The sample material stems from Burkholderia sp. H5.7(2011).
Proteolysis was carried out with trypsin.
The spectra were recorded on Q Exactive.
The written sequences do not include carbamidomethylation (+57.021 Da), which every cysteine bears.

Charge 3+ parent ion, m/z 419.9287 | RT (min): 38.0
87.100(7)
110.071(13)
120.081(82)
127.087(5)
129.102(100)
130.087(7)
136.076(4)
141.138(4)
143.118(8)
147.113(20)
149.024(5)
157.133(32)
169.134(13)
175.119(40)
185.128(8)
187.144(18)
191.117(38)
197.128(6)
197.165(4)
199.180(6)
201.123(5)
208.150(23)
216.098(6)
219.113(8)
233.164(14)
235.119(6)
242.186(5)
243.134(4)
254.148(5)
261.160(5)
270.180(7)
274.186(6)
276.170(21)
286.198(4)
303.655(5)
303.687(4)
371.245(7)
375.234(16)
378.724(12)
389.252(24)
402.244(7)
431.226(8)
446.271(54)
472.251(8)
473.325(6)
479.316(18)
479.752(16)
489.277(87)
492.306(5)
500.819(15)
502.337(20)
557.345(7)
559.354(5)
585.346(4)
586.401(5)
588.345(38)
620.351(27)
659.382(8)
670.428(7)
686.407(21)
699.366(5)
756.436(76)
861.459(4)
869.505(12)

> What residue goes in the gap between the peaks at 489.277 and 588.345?
The gap amounts to 99.068; the matching residue is valine (V) at residue mass 99.068.

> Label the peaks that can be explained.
[(175.119, "y1 +R"), (274.186, "y2 +V"), (402.244, "y3 +Q"), (489.277, "y4 +S"), (588.345, "y5 +V"), (659.382, "y6 +A"), (756.436, "y7 +P"), (378.724, "y7++"), (261.160, "b2 +IF"), (389.252, "b3 +K"), (502.337, "b4 +I"), (670.428, "b6 +PA"), (472.251, "y4-NH3"), (371.245, "b3-H2O"), (233.164, "a2"), (216.098, "internal SQ"), (242.186, "internal KI"), (276.170, "internal FK"), (120.081, "Imm-F")]

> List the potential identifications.
IFKIPAVSQVR [very high]

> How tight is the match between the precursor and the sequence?
That is an error of +3.0 ppm, since the calculated m/z is 419.9274.

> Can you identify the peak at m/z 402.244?
m/z 402.244, ion y3, the last 3 residues (QVR), charge 1+.

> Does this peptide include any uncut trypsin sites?
1 in total, after K3.

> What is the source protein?
Lrp/AsnC family transcriptional regulator (JAO13_25695, A0A8I1AV31, Burkholderia cepacia), residues 130 to 140 (shared; other genes: 1).